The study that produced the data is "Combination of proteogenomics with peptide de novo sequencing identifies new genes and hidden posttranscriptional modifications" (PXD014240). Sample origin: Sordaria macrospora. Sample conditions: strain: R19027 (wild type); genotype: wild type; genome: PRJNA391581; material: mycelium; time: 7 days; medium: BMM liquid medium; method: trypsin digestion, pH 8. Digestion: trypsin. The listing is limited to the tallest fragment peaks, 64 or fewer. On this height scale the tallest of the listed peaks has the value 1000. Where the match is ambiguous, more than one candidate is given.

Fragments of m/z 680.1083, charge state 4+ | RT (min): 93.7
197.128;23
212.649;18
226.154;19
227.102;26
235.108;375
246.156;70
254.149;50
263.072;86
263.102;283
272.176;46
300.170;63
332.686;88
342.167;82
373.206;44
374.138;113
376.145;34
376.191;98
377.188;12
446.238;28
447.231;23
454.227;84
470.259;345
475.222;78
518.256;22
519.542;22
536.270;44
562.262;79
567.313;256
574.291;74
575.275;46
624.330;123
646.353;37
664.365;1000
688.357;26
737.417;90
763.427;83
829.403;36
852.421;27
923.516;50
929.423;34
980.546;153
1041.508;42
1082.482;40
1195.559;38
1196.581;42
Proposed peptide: DFLWLYNTLHANNPGVVVPPPPEK
P(correct): 0.90
Molecular formula: C129H189N31O34
Calculated mass: 2716.4013 Da
Backbone bonds with an ion: 8 of 23
Source protein: PX domain-containing protein (SMACR_04449, A0A8S8ZUJ2)
Organism: Sordaria macrospora
Measured neutral mass: 2716.404 Da
Residues the ladder does not order: D1-F2, L5-V17, P22-K24
Fragment matches: [(373.206, "y3 +PEK"), (470.259, "y4 +P"), (567.313, "y5 +P"), (664.365, "y6 +P"), (332.686, "y6++"), (763.427, "y7 +V"), (263.102, "b2 +DF"), (376.191, "b3 +L"), (562.262, "b4 +W"), (646.353, "y6-H2O"), (235.108, "a2"), (197.128, "VP internal"), (227.102, "PE internal"), (254.149, "PGV internal"), (272.176, "LW-CO internal"), (300.170, "LW internal"), (518.256, "PPPPE internal")]